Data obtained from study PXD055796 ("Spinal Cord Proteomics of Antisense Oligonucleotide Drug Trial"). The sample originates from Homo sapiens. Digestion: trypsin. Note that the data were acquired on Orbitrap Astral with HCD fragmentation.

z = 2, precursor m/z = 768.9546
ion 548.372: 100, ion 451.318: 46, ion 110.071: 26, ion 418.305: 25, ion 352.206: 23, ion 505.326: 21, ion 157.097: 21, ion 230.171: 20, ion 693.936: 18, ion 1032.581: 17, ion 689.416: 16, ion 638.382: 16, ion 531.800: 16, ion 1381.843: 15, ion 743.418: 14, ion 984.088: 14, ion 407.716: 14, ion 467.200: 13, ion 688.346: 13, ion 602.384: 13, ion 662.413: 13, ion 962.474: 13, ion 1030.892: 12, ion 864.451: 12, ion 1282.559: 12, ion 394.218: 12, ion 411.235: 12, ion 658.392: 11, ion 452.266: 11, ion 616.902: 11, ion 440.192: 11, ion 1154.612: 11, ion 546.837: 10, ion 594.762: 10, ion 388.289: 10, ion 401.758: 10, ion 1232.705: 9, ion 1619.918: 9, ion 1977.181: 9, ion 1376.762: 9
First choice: [+304.2071]-LSPSWNPK[+304.2071]
Confidence in the match: 0.99
Not ruled out: none
Elemental formula: C59[13C]14H115N13[15N]4O18
Explained intensity: 37%
Bonds covered: 7 of 7
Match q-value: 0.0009
Protein: Autophagy-related protein 2 homolog B (ATG2B, Q96BY7)
Protein positions: 254-261
Taxon: Homo sapiens
Neutral mass: 1535.895 Da
Residues whose order the peaks leave open: none
Interpreted peaks:
m/z 451.32: y1
m/z 548.37: y2
m/z 662.41: y3
m/z 1032.58: y6
m/z 418.31: b1
m/z 505.33: b2
m/z 602.38: b3
m/z 689.42: b4